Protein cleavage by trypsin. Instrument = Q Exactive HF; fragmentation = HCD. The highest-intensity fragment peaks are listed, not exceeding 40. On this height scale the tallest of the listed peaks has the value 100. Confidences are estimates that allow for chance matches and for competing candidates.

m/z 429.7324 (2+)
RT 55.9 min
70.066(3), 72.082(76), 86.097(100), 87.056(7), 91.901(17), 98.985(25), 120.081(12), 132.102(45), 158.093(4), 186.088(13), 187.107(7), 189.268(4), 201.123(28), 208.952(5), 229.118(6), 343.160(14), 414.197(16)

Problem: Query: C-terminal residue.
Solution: That is leucine or isoleucine (L/I).

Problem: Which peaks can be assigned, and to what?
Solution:
y1 +L	132.102
b2 +DL	229.118
b3 +N	343.160
b4 +A	414.197
a2	201.123
internal NA-CO	158.093
internal NA	186.088
imm. V	72.082
imm. L/I	86.097
imm. N	87.056

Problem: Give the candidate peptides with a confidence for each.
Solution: DLNAVDVL, probability 99%

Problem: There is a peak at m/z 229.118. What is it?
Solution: The signal at m/z 229.118 is annotated b2: the first 2 residues (DL), charge 1+.